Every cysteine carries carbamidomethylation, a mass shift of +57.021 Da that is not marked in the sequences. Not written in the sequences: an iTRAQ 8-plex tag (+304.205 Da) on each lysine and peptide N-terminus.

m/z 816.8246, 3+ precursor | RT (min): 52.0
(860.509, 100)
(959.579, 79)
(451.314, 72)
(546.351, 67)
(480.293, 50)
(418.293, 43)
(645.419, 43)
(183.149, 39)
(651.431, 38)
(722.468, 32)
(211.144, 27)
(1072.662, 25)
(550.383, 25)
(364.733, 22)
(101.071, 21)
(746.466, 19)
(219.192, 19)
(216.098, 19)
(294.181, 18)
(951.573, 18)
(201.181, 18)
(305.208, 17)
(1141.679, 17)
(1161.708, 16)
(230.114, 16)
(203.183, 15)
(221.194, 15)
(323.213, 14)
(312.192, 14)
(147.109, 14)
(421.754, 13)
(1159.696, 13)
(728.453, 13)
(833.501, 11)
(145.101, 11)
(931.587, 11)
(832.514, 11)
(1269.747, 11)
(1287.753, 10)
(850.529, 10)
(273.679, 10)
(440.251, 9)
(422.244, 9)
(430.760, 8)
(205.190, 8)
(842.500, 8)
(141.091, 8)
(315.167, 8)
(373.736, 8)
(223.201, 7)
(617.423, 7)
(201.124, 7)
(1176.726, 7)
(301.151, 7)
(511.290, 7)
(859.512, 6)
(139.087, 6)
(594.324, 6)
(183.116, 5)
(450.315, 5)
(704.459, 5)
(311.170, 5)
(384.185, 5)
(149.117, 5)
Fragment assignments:
imm Q: 101.071
internal PL-CO: 183.149
internal VT: 201.124
internal PL: 211.144
internal TN: 216.098
internal TQ: 230.114
internal PLT-H2O: 294.181
internal TQA: 301.151
internal PLT: 312.192
internal VTN: 315.167
b1: 418.293
internal QPLT: 440.251
y1: 451.314
b2: 546.351
y2: 550.383
a3: 617.423
b3: 645.419
y3: 651.431
y4-H2O: 704.459
y4: 722.468
b4-H2O: 728.453
b4: 746.466
y5-H2O: 832.514
y5-NH3: 833.501
b5-H2O: 842.500
y5: 850.529
b5: 860.509
a6: 931.587
y6: 951.573
b6: 959.579
b7: 1072.662
b8-H2O: 1141.679
b8: 1159.696
y8: 1161.708
b9-H2O: 1269.747
b9: 1287.753
Best match: LQVTNVLSQPLTQATVK, firm
Modified residues: only the fixed ones | Mass error: -2.2 ppm | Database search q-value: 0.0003 | Neutral mass: 2447.452 Da | Residues whose order the peaks leave open: P10-L11

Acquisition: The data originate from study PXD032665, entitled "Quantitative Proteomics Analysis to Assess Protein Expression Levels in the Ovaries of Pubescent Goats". Organism(s): Capra hircus. The sample: strain: Anhui white goat; material: ovary; itraq mix: prepubertal and pubertal ovaries. Protease: trypsin. Instrument = Q Exactive HF.